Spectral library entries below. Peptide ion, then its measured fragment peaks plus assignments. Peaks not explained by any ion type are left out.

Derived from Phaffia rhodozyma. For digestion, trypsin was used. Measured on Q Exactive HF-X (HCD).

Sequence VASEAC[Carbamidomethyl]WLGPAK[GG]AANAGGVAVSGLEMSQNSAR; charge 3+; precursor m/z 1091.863
1179.540 (100%) "y11+"
1349.646 (52%) "y13+"
1278.610 (40%) "y12+"
922.404 (35%) "y8+"
793.361 (34%) "y7+"
662.321 (29%) "y6+"
1563.762 (21%) "y16+ M+1"
1562.760 (19%) "y16+"
1179.092 (16%) "y24++"
917.419 (15%) "b8+"
288.119 (13%) "int. ASE"
1035.487 (13%) "y9+"
447.231 (13%) "y4+"
175.119 (12%) "y1+"
171.113 (12%) "b2+"
333.188 (11%) "y3+"
359.156 (11%) "int. ASEA"
804.335 (11%) "b7+"
575.289 (10%) "y5+"
468.256 (10%) "int. GPAK[GG]"
387.187 (9%) "b4+"
458.224 (9%) "b5+"
786.323 (8%) "b7-H2O+"
369.175 (8%) "b4-H2O+"
246.156 (8%) "y2+"
Confidence: 99%